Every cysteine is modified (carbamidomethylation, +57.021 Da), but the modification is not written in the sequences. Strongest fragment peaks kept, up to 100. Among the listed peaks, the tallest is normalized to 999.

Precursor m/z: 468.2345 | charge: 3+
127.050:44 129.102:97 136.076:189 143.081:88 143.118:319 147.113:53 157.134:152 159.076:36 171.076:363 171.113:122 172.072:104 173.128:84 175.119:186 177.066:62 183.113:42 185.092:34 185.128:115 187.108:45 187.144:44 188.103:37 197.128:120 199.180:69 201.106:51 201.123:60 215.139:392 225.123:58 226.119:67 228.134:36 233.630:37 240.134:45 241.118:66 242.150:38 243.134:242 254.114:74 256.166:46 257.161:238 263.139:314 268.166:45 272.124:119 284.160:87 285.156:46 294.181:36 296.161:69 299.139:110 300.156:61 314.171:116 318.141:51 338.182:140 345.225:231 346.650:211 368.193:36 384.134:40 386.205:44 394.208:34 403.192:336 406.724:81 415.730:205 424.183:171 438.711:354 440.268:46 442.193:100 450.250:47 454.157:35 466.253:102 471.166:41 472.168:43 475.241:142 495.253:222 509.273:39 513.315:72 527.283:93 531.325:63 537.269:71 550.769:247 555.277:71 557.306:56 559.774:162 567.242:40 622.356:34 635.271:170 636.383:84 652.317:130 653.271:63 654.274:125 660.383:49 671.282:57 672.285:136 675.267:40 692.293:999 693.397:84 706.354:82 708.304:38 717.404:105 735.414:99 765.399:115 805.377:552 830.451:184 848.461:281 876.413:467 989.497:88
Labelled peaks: 175.119: y1 +R | 338.182: y2 +Y | 475.241: y3 +H | 635.271: y4 +C | 318.141: y4²⁺ | 692.293: y5 +G | 346.650: y5²⁺ | 805.377: y6 +L | 403.192: y6²⁺ | 876.413: y7 +A | 438.711: y7²⁺ | 989.497: y8 +L | 495.253: y8²⁺ | 559.774: y9²⁺ +E | 172.072: b3 +GGG | 285.156: b4 +L | 527.283: b6 +EL | 675.267: y5-NH3 | 550.769: y9-H2O²⁺ | 509.273: b6-H2O | 693.397: b8-H2O | 257.161: a4 | 228.134: internal-GGL | 242.150: internal-ALG | 296.161: internal-ELA-H2O | 300.156: internal-GLE | 314.171: internal-ELA | 136.076: imm Y
Match: GGGLELALGCHYR 99%
Elemental formula: C60H95N19O18S | Calculated mass: 1401.6823 Da | Precursor mass error: -0.5 ppm | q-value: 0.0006 | Species: Homo sapiens | Cleavage: one end was not made by the enzyme

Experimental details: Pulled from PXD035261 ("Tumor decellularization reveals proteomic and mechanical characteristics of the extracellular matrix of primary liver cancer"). This sample is of Homo sapiens origin. The study characterizes the extracellular matrix of primary liver cancers (hepatocellular carcinoma and cholangiocarcinoma) by decellularizing tumor and adjacent liver tissue and profiling the matrix proteome, alongside mechanical testing. Tumor and adjacent non-tumor matrix scaffolds from patients were analyzed by label-free proteomics, some with repeat injections. The digest was prepared with trypsin. The spectra come from Orbitrap Fusion Lumos, and fragmentation was by HCD.